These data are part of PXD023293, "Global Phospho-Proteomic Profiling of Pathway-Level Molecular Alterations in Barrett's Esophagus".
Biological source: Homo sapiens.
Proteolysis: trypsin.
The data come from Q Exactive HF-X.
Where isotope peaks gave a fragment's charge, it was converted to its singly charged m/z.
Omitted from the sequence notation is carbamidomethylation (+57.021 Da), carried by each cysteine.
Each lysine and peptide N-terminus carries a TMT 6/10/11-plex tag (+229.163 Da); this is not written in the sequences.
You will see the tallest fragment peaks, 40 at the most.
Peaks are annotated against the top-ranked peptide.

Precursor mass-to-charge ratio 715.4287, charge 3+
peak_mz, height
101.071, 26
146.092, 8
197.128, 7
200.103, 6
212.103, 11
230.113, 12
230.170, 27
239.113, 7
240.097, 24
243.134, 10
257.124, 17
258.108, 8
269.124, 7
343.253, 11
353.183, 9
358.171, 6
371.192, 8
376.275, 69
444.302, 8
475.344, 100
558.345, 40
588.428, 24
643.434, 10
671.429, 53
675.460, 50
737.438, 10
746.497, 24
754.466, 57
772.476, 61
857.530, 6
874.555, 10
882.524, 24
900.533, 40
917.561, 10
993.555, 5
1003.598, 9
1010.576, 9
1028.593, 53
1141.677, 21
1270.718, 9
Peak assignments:
* 376.275 = y1 +K
* 475.344 = y2 +V
* 588.428 = y3 +I
* 675.460 = y4 +S
* 746.497 = y5 +A
* 874.555 = y6 +Q
* 1003.598 = y7 +E
* 343.253 = b1 +I
* 444.302 = b2 +T
* 558.345 = b3 +N
* 671.429 = b4 +L
* 772.476 = b5 +T
* 900.533 = b6 +Q
* 1028.593 = b7 +Q
* 1141.677 = b8 +L
* 1270.718 = b9 +E
* 857.530 = y6-NH3
* 754.466 = b5-H2O
* 882.524 = b6-H2O
* 1010.576 = b7-H2O
* 643.434 = a4
* 200.103 = internal-QA
* 212.103 = internal-TQ-H2O
* 230.113 = internal-TQ
* 240.097 = internal-EQ-H2O
* 243.134 = internal-LE
* 257.124 = internal-QQ
* 258.108 = internal-EQ
* 353.183 = internal-QLE-H2O
* 358.171 = internal-TQQ
* 371.192 = internal-QLE
* 101.071 = imm(Q)
* 230.170 = cleaved tag
Match: ITNLTQQLEQASIVK
Estimated confidence: 99%
Elemental formula: C89[13C]8H168N22[15N]2O29
Error: +1.1 ppm
Bond coverage: 14 of 14
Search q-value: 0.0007
Stretches of unproven order: none